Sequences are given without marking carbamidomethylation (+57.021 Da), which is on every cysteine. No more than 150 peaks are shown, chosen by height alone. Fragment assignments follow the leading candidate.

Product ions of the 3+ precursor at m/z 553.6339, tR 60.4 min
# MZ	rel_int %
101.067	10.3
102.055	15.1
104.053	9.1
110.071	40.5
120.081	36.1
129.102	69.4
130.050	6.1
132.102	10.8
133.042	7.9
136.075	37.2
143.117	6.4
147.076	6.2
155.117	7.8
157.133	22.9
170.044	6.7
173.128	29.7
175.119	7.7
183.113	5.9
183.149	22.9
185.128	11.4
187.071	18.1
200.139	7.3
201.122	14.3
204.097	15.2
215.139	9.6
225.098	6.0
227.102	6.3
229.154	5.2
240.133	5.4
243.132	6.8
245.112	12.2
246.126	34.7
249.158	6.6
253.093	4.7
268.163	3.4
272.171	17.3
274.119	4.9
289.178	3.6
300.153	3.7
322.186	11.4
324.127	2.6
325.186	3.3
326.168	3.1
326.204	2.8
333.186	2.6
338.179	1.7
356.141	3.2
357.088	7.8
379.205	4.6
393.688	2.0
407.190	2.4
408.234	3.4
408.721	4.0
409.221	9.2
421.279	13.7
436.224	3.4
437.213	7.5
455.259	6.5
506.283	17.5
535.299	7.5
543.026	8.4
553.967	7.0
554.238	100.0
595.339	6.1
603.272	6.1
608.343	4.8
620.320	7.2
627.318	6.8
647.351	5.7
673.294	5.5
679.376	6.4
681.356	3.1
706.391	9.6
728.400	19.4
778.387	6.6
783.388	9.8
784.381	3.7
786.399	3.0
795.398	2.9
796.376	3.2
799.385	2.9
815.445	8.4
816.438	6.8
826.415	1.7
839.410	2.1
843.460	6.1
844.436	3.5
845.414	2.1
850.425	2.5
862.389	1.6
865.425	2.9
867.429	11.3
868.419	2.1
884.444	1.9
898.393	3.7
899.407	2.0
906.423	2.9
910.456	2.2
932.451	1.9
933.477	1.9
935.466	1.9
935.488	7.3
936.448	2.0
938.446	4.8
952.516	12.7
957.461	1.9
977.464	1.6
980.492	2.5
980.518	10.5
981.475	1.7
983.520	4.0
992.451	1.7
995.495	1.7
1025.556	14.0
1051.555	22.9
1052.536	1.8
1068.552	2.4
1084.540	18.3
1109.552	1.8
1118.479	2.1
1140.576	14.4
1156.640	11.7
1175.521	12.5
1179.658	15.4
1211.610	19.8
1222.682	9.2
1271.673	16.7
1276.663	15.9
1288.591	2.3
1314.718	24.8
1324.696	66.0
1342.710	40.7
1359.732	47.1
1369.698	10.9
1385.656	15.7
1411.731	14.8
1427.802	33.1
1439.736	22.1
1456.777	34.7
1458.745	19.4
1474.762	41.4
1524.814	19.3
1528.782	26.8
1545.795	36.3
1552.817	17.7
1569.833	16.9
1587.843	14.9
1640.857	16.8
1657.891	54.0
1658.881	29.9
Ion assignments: [(204.097, "y2"), (608.343, "y5"), (679.376, "y6"), (816.438, "y7"), (408.721, "y7^2+"), (1222.682, "y10"), (1359.732, "y11"), (1474.762, "y12"), (1545.795, "y13"), (185.128, "b2"), (300.153, "b3"), (437.213, "b4"), (706.391, "b6"), (843.460, "b7"), (980.518, "b8"), (1051.555, "b9"), (1179.658, "b10"), (1342.710, "b11"), (728.400, "b12^2+"), (1569.833, "b13"), (187.071, "y2-17"), (1456.777, "y12-18"), (1528.782, "y13-17"), (826.415, "b7-17"), (1324.696, "b11-18"), (1552.817, "b13-17"), (157.133, "a2"), (409.221, "a4"), (952.516, "a8"), (1314.718, "a11"), (1658.881, "precursor"), (324.127, "int ADH"), (110.071, "Imm-H"), (136.075, "Imm-Y")]
Candidate sequences:
* IADHIRHHAKYLNA (high)
Modifications: none
Molecular formula: C74H115N25O19
Share of listed intensity explained: 38%
Cleavages seen: 12 of 13
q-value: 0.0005
Source protein: S-formylglutathione hydrolase (Esd, Q9R0P3)
Taxon: Mus musculus
Observed mass: 1657.880 Da
Order not shown by the fragments: I5-R6

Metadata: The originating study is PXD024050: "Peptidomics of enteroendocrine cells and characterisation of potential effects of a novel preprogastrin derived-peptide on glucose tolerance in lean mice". The biological material was derived from Mus musculus. Protease: none. The instrument used was Q Exactive.